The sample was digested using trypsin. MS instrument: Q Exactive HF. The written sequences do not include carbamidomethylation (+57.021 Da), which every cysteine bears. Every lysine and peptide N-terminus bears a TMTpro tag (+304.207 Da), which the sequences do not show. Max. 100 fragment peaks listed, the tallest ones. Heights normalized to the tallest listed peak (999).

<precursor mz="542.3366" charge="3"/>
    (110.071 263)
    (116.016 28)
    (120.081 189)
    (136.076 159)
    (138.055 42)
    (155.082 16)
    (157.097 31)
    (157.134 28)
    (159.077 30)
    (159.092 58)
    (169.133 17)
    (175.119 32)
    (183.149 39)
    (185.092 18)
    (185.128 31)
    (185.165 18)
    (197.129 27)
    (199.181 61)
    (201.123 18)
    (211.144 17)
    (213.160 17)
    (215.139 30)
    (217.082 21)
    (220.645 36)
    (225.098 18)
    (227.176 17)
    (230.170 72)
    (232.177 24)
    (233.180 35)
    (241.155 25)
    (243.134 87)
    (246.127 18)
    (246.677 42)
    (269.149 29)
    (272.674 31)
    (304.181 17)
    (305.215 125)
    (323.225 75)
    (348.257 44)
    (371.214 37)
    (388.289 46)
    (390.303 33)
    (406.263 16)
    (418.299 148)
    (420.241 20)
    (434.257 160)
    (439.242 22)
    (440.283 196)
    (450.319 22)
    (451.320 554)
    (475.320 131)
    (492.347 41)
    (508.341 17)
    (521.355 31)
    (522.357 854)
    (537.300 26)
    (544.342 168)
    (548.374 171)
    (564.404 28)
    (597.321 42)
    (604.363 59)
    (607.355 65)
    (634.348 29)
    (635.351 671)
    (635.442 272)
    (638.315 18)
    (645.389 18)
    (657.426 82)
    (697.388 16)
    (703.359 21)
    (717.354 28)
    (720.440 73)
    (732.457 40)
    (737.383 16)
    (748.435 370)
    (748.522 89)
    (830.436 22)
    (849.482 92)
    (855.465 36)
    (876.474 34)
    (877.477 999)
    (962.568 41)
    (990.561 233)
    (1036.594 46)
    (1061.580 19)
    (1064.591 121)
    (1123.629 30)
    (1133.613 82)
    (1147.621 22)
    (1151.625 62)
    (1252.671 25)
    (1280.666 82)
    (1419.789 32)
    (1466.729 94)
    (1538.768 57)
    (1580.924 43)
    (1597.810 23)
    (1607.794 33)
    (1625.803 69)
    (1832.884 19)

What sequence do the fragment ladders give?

The precursor has m/z 542.3366 and charge 3+, which gives a neutral mass of 1623.988 Da.

The y ladder begins at 19.018 (water plus a proton) and is read from the C-terminus:
y1 451.320: +432.302 = K(+304.21)
y2 522.357: +71.037 = A
y3 635.442: +113.085 = L/I
y4 748.522: +113.080 = L/I
MH+ exceeds the last y ion by 876.47, corresponding to a gap (residues unknown)

Stepping through the b ions from the N-terminus, beginning from a proton (1.007):
b1 418.299: +417.292 = L/I with the terminal +304.21
b2 475.320: +57.021 = G
b3 635.351: +160.031 = C(+57.02)
b4 748.435: +113.084 = L/I
b5 877.477: +129.042 = E
b6 990.561: +113.084 = L/I
From the last b ion to the whole peptide (MH+ - H2O): 616.42 = a gap (residues unknown)

Match: LGCLELIAK, calculated mass 1623.988 Da. These steps cannot tell L from I.

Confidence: 0.99
Annotation: {"157.13": "internal-IA-CO", "185.13": "internal-IA", "199.18": "internal-LI-CO", "215.14": "internal-LE-CO", "227.18": "internal-LI", "243.13": "internal-LE", "305.22": "cleaved tag", "390.30": "a1", "418.30": "b1", "451.32": "y1", "475.32": "b2", "522.36": "y2", "607.36": "a3", "635.35": "b3", "635.44": "y3", "720.44": "a4", "748.44": "b4", "748.52": "y4", "849.48": "a5", "877.48": "b5", "962.57": "a6", "990.56": "b6"}